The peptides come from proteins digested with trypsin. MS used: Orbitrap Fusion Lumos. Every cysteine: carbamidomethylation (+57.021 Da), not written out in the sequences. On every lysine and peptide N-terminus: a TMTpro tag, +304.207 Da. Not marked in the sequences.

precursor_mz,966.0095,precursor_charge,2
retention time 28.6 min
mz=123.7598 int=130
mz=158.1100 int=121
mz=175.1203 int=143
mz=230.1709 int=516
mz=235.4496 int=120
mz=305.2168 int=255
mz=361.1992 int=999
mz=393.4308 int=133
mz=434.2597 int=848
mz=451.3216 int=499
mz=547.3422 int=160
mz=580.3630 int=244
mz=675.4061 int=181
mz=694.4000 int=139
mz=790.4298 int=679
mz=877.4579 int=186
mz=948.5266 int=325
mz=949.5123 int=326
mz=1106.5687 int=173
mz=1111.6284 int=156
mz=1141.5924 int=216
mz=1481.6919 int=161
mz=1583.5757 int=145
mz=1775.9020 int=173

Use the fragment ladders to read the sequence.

The precursor's neutral mass is 1930.004 Da, given m/z 966.0095 and charge 2+.

y ladder (C-terminus first), start = water + proton (19.018):
y1 451.3216: +432.3038 = K(+304.21)
y2 580.3630: +129.0414 = E
y3 694.4000: +114.0370 = N
y 1141.5924: +447.1924 = an unassigned stretch
Gap from the last y ion to MH+: 789.42 = an unassigned stretch

From the N-terminus, the b series, with one proton (1.007) as its origin:
b1 434.2597: +433.2524 = E with the terminal +304.21
b2 547.3422: +113.0825 = L/I
b3 675.4061: +128.0639 = Q
b4 790.4298: +115.0237 = D
b5 877.4579: +87.0281 = S
b7 1106.5687: +229.1108 = a gap consistent with Q + T

Between the cleavages of b 1106.5687 and y 694.4000, by the precursor mass: 131.05 = M

Result: ELQDS[gap 229.1108]MNEK, incomplete where a mass is shown. L = Leu or Ile.

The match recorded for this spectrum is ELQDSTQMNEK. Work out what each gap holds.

The gap of 229.1108 is TQ, calculated 229.106.
Peptide mass: 1929.996 Da (calculated).

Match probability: 0.99
Identified fragments:
451.3216 y1
580.3630 y2
694.4000 y3
1141.5924 y7
434.2597 b1
547.3422 b2
675.4061 b3
790.4298 b4
877.4579 b5
1106.5687 b7
305.2168 cleaved tag